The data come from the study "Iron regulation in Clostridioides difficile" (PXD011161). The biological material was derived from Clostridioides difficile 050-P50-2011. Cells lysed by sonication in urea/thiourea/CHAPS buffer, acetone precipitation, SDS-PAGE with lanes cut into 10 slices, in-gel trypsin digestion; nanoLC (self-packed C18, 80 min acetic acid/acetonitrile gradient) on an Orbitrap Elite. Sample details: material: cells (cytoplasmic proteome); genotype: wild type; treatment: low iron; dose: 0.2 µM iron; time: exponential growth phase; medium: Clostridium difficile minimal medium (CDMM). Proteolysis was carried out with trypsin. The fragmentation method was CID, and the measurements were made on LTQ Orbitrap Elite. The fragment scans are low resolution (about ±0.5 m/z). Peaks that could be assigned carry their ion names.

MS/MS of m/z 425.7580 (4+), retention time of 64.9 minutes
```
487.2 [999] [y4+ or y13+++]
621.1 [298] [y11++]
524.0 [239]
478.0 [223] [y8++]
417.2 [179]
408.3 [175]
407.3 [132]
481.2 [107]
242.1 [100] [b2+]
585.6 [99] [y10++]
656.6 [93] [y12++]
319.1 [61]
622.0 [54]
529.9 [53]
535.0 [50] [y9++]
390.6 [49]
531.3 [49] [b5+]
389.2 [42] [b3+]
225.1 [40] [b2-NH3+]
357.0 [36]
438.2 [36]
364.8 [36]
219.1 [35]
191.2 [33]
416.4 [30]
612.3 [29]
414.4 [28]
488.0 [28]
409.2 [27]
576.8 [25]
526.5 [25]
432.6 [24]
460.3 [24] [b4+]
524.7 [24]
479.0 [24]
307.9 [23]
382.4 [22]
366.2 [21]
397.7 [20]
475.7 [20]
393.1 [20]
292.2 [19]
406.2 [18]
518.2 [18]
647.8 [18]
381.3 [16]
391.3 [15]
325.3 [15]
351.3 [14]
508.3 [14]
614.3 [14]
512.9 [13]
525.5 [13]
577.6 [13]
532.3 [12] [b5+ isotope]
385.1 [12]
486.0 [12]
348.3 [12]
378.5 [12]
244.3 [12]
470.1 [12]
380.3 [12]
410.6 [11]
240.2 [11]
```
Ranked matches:
1) IQFAATNPIKEVLKK, very strong
Mass error: -0.2 ppm
Share of listed intensity explained: 51%
Measured neutral mass: 1699.003 Da
Order not shown by the fragments: I1-Q2, P8-K15